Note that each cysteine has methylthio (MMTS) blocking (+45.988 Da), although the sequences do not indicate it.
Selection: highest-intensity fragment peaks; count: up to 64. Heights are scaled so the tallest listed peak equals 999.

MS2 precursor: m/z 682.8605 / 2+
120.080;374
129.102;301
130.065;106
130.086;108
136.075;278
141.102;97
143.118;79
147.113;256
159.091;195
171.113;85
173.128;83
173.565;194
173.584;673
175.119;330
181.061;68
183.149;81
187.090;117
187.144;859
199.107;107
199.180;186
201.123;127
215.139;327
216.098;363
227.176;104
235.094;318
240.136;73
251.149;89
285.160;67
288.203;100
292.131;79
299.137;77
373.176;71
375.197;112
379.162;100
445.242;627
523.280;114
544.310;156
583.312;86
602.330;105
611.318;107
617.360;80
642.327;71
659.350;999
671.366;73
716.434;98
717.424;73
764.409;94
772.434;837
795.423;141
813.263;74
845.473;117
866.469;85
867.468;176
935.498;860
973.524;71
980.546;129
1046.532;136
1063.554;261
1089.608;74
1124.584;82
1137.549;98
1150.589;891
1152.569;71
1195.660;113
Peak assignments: [(659.350, "y6"), (1150.589, "y10"), (935.498, "y8"), (187.144, "a2"), (772.434, "y7"), (216.098, "int. SQ"), (175.119, "y1"), (215.139, "b2"), (136.075, "Y immonium"), (1063.554, "y9"), (1046.532, "y9-NH3"), (201.123, "int. LS"), (523.280, "y9-H2O(2+)"), (375.197, "y3"), (602.330, "y5"), (379.162, "int. SQY"), (171.113, "int. LG"), (173.128, "int. LS-CO"), (292.131, "int. QY"), (143.118, "int. LG-CO"), (642.327, "y6-NH3")]
Peptide matches: {"TLSQYLGNIAER": "99%"}
Modifications: none
Chemical formula: C59H97N17O20
Precursor error: -2.3 ppm
Protein match: Collagen alpha-5(VI) chain (Col6a5, A6H584)
Position in protein: 1405-1416
Observed mass: 1363.706 Da
Residues the ladder does not order: T1-L2, N8-I9, A10-E11

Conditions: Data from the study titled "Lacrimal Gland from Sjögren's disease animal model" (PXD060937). Sample from Mus musculus. Sample details: material: lacrimal gland; strain: NOR/LtJ (NOD-derived); health: Sjögren's disease model (dry eye); time: 38 weeks of age; extract: urea lysate, S-Trap tryptic digest. Digest: trypsin. The measurements used Orbitrap Fusion ETD as the mass spectrometer and HCD for fragmentation.